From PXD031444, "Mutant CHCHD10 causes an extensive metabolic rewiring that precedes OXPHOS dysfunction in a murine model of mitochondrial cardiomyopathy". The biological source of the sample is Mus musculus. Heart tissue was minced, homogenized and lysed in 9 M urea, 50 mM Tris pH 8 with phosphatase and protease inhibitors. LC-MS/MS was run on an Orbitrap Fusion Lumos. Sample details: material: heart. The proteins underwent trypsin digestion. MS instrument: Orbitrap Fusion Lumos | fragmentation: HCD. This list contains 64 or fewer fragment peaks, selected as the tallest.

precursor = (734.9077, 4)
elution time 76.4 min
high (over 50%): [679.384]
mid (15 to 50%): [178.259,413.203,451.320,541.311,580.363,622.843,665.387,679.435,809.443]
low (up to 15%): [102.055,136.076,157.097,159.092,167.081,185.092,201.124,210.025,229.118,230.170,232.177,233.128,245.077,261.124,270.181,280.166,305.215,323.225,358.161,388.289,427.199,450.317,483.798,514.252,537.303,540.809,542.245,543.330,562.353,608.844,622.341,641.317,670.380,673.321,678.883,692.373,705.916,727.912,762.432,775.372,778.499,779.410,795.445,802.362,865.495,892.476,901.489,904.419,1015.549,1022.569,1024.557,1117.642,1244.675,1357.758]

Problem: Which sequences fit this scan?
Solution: [+304.2071]-NK[+304.2071]DDYIPYPSIDEVVEK[+304.2071], probability 99%

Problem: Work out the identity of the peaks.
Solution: y1 (451.320); y2 (580.363); y3 (679.435); y4 (778.499); y6 (1022.569); b3++ (483.798); b4++ (541.311); b5 (1244.675); b5++ (622.843); b6 (1357.758); b6++ (679.384); b7++ (727.912); b8++ (809.443); b10++ (901.489); b12++ (1015.549); y2-H2O (562.353); y7-H2O (1117.642); b6-H2O++ (670.380); b10-H2O++ (892.476); internal PS-CO (157.097); internal PS-H2O (167.081); internal PS (185.092); internal SI (201.124); internal ID (229.118); internal PY-CO (233.128); internal DE (245.077); internal PY (261.124); internal IDE (358.161); internal PSID (413.203); internal PSIDE (542.245); internal PSIDEV (641.317); internal PYPSID (673.321); Imm-E (102.055); Imm-Y (136.076); whole tag (305.215)

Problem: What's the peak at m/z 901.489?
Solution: For m/z 901.489, the assignment is b10++: the first 10 residues (NKDDYIPYPS), charge 2+.

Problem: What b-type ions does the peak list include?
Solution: b3, b4, b5, b6, b7, b8, b10 and b12.

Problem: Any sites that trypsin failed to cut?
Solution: Yes, 1; the enzyme did not cut after K2.

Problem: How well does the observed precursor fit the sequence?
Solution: Error in ppm: +0.6 (calculated m/z 734.9073).